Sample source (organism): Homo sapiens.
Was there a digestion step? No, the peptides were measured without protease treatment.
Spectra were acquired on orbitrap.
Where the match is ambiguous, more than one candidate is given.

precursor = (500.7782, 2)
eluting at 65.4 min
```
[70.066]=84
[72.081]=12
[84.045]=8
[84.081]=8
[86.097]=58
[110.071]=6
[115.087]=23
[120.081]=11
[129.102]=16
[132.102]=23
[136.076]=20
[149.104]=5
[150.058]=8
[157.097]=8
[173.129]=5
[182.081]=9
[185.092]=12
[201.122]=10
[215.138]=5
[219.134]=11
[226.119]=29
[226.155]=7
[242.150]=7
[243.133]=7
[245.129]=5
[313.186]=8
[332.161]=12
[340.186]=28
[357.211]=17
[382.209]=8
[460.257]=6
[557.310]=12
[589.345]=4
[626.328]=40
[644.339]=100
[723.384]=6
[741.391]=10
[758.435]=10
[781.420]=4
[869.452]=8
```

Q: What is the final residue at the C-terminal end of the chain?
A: That is leucine or isoleucine (L/I).

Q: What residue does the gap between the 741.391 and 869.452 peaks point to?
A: The spacing comes out at 128.061. That corresponds to glutamine (Q), residue mass 128.059.

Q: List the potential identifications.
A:
1) SPKPFSPQL: 99%

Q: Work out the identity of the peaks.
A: 70.066 imm(P) | 84.045 imm(Q-NH3) | 84.081 imm(K-NH3) | 86.097 imm(L/I) | 120.081 imm(F) | 132.102 y1 | 157.097 a2 | 185.092 b2 | 226.119 PQ internal | 226.155 PK internal | 242.150 y2-H2O | 243.133 y2-NH3 | 245.129 PF internal | 313.186 b3 | 332.161 PFS internal | 340.186 y3-NH3 | 357.211 y3 | 460.257 KPFS internal | 557.310 b5 | 626.328 b6-H2O | 644.339 b6 | 723.384 b7-H2O | 741.391 b7 | 869.452 b8

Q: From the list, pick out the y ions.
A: y1 and y3.

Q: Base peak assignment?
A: It is b6 at m/z 644.339: the first 6 residues (SPKPFS), charge 1+.

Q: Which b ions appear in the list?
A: b2, b3, b5, b6, b7 and b8.